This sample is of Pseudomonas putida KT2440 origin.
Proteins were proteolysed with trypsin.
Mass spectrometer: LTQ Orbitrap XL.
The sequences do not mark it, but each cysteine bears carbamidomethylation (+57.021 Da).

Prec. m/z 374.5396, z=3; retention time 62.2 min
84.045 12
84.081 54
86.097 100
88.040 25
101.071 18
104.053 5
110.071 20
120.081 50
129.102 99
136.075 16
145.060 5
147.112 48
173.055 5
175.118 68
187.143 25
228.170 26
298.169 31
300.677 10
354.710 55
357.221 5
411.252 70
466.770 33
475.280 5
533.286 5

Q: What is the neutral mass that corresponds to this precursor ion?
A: It comes to 1120.597 Da, via (m/z − 1.00728) × 3.

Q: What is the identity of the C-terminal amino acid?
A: R = arginine.

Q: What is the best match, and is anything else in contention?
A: DGQLIYTRR
Certainty: high

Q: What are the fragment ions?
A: 84.045 Q-NH3 immonium; 86.097 L/I immonium; 88.040 a1; 101.071 Q immonium; 136.075 Y immonium; 145.060 a2; 173.055 b2; 175.118 y1; 298.169 y4++; 354.710 y5++; 411.252 y6++; 466.770 y7-NH3++; 475.280 y7++

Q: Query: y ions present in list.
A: y1, y4, y5, y6 and y7.

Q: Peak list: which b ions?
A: b2.